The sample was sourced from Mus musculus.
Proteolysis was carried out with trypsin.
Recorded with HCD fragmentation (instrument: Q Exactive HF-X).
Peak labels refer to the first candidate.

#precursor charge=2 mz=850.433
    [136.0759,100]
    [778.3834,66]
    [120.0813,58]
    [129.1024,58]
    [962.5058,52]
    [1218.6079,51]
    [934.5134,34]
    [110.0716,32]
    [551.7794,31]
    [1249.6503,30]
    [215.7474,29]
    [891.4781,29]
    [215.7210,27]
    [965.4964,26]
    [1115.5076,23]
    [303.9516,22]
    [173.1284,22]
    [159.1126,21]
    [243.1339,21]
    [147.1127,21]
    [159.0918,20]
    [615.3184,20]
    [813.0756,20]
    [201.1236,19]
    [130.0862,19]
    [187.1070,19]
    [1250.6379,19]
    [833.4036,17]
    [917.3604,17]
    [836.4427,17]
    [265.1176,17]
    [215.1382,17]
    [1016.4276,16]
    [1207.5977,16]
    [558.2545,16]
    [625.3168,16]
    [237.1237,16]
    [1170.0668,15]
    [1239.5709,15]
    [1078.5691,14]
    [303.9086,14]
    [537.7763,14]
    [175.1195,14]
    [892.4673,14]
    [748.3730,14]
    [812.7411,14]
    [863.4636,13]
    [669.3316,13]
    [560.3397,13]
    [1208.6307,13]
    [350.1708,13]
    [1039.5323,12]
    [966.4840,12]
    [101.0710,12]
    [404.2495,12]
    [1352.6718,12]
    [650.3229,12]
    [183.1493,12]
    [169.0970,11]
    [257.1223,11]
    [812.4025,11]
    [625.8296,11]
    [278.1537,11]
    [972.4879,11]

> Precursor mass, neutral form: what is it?
From (m/z − 1.00728) × 2 we get 1698.851 Da.

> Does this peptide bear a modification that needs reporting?
None.

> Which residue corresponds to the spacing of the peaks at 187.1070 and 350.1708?
Observed difference: 163.0638. Matching residue: tyrosine (Y). Residue mass: 163.0633.

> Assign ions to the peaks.
imm. Q = 101.07 | y1-H2O = 129.10 | y1-NH3 = 130.09 | imm. Y = 136.08 | y1 = 147.11 | a2 = 159.11 | b2-H2O = 169.10 | b2 = 187.11 | y2 = 278.15 | b3 = 350.17 | y10++ = 625.32 | y5 = 669.33 | y12-H2O++ = 748.37 | y7-H2O = 892.47 | y10 = 1249.65

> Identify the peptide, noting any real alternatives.
SVYTPLELQYLDMK
Certainty: 0.99